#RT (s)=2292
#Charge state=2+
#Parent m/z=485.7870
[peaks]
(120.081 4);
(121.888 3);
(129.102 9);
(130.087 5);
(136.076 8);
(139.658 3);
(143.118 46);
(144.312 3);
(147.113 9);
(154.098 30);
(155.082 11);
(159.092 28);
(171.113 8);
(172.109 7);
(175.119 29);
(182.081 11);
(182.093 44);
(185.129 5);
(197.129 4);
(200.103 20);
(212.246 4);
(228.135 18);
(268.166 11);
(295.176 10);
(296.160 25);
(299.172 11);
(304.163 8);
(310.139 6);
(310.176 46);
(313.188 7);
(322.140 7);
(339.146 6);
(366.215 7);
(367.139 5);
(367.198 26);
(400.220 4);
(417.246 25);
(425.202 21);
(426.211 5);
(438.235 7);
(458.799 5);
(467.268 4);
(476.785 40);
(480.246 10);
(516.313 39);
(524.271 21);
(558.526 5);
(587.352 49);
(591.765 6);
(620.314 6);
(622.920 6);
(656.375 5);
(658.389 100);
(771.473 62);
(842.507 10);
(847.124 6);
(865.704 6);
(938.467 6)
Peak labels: internal AV-CO at 143.118, internal AV at 171.113, a2 at 172.109, y1 at 175.119, b2-H2O at 182.093, internal AI at 185.129, b2 at 200.103, b3-H2O at 295.176, b3-NH3 at 296.160, y2 at 304.163, b3 at 313.188, b4-H2O at 366.215, b4-NH3 at 367.198, y3-NH3 at 400.220, y3 at 417.246, b5-NH3 at 438.235, parent-H2O²⁺ at 476.785, y4 at 516.313, y5 at 587.352, y6 at 658.389, y7 at 771.473, y8 at 842.507
Top candidate: QAIAAVIER
How sure: 0.99
Mods: none | Formula: C42H75N13O13 | Precursor error: -1.3 ppm | From protein: DNA-binding protein (THSYN_12850, A0A2K8U837) | Location: 132-140 | Organism: Candidatus Thiodictyon

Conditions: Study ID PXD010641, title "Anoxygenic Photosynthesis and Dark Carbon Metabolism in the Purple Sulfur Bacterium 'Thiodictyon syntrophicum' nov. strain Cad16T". Organism: Candidatus Thiodictyon syntrophicum str. Cad16. Recorded for this sample: strain: Cad16T; genome: GCA_002813775.1; material: cells from in situ dialysis bag culture; medium: autotrophic Pfennig's medium II; setting: Lake Cadagno chemocline, in situ. Protease: trypsin. The mass spectrometer used was Q Exactive, with HCD as the fragmentation method.